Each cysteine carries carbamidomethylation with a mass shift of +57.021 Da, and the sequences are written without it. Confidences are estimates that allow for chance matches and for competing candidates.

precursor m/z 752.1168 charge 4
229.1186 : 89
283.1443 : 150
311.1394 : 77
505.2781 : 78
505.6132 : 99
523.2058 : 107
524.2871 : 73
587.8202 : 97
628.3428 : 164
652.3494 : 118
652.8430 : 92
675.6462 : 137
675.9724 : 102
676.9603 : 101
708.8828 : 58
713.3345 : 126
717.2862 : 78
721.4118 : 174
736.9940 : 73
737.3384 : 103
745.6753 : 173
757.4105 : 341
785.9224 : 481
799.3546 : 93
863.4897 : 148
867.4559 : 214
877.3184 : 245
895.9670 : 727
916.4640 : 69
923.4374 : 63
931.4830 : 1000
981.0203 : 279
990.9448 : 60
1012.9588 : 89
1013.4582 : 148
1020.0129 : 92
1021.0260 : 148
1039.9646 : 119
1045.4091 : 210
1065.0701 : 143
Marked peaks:
y(5)	721.4118
y(9) 2+	587.8202
y(10) 2+ +E	652.3494
y(11) 2+ +I	708.8828
y(12) 2+ +P	757.4105
y(12) 3+	505.2781
y(13) 2+ +G	785.9224
y(13) 3+	524.2871
y(14) 2+ +Y	867.4559
y(15) 2+ +G	895.9670
y(16) 2+ +A	931.4830
y(17) 2+ +V	981.0203
y(19) 2+ +PA	1065.0701
b(2) +YF	311.1394
b(5) +YDQ	717.2862
b(6) +C	877.3184
b(8) +PA	1045.4091
y(7)-NH3	916.4640
a(2)	283.1443
y(12) 3+ M+1	505.6132
Best match: YFYDQCPAVAGYGPIEQLPDYNRIR (probable)
PTMs: only the fixed ones | Formula: C137H197N35O40S | Calculated monoisotopic mass: 3004.4178 Da | Bonds covered: 13 of 24 | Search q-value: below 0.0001 | Protein: Cytochrome b-c1 complex subunit 1, mitochondrial (Uqcrc1, Q9CZ13) | Protein positions: 448-472 | Residues the ladder does not order: Y1-F2, Y3-Q5, P7-A8, Q17-D20, Y21-R25

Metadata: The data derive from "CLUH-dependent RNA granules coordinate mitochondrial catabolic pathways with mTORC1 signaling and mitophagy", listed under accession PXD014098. The biological material was derived from Mus musculus. Recorded for this sample: material: primary hepatocytes; genotype: liver-specific Cluh knockout. Digestion: trypsin. Instrument and fragmentation method: Q Exactive, HCD.